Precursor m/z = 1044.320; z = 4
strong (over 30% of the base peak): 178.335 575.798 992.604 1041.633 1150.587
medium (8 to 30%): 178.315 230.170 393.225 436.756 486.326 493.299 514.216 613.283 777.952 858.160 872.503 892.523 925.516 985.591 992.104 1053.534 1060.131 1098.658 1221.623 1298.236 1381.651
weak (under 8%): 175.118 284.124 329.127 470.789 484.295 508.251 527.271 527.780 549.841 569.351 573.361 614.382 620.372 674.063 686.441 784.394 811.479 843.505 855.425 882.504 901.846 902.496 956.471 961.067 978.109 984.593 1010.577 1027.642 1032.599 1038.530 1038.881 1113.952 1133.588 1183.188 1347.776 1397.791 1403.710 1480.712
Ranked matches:
- K[TMT6plex]QSLGELIGTLNAAK[TMT6plex]VPADTEVVC[Carbamidomethyl]APPTAYIDFAR (prob. 55%)
- [TMT6plex]-KQSLGELIGTLNAAK[TMT6plex]VPADTEVVC[Carbamidomethyl]APPTAYIDFAR (prob. 40%)
Taxon: Homo sapiens | Neutral mass: 4173.251 Da
Peak identities, assuming the first: 175.118 y1+ | 230.170 whole tag | 284.124 PAD internal | 329.127 C[Carbamidomethyl]AP internal | 393.225 y3+ | 436.756 b6++ | 484.295 b7-H2O++ | 486.326 b2+ | 493.299 b7++ | 508.251 y4+ | 514.216 PADTE internal | 527.271 y9++ | 549.841 b8++ | 569.351 b9-H2O++ | 573.361 b3+ | 575.798 y10++ | 613.283 PADTEV internal | 614.382 NAAK[TMT6plex] internal | 620.372 b10-NH3++ | 686.441 b4+ | 777.952 b13++ | 784.394 y6+ | 855.425 y7+ | 872.503 b6+ | 956.471 y8+ | 985.591 b7+ | 992.104 b15++ | 992.604 b15++ iso1 | 1041.633 b16++ | 1053.534 y9+ | 1098.658 b8+ | 1150.587 y10+ | 1183.188 b19++ | 1221.623 y11+ | 1298.236 b21++ | 1347.776 b22++ | 1381.651 y12+ | 1480.712 y13+

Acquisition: Sample origin: Homo sapiens. The sample: material: cultured cells. The digest was prepared with trypsin. Instrument: Orbitrap Fusion Lumos, HCD.